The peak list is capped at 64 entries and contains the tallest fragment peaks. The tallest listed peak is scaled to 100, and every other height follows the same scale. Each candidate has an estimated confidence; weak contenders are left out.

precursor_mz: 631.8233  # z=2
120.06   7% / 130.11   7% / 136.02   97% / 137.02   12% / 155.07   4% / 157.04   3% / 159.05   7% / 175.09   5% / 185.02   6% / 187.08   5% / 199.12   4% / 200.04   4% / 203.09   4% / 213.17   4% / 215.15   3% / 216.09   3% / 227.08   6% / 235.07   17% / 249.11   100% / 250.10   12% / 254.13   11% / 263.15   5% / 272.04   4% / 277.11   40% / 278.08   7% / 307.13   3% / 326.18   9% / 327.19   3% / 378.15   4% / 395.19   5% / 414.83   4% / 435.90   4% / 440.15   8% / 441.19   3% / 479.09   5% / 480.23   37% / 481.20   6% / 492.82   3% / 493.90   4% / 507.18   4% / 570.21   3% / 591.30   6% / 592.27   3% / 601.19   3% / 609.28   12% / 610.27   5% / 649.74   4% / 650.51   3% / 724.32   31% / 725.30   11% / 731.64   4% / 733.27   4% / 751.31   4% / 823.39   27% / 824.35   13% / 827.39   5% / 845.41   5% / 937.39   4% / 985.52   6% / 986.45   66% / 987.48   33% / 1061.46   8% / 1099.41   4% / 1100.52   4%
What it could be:
1) YLYVDEPEVK[Label:13C(6)15N(2)] | 0.99
PTMs: a heavy SILAC label on K10
Theoretical neutral mass: 1261.6322 Da
Matched intensity: 56%
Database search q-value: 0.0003
Source protein: 26S proteasome regulatory subunit RPN1 (RPN1, P38764)
Taxon: Saccharomyces cerevisiae
Stretches of unproven order: Y1-L2, P7-E8
Assignments: y1 155.07 | a2 249.11 | y2 254.13 | b2 277.11 | b3 440.15 | b3 isotope 441.19 | y4 480.23 | y4 isotope 481.20 | y5-H2O 591.30 | y5 609.28 | y5 isotope 610.27 | y6 724.32 | y6 isotope 725.30 | y7 823.39 | y7 isotope 824.35 | y8 986.45 | y8 isotope 987.48

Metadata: Origin (species): Saccharomyces cerevisiae. The study asks whether the conserved aspartic protease Ddi1 helps repair DNA-protein crosslinks in budding yeast. Chromatin from yeast lacking WSS1 and DDI1, complemented with either wild-type DDI1 or the protease-dead ddi1-D220A and treated with hydroxyurea, was compared by SILAC proteomics. The sample: material: chromatin fraction. Proteins were proteolysed with trypsin. The instrument in this experiment was Orbitrap Fusion; ions were fragmented by HCD. MS2 resolution: low (0.5 m/z tolerance).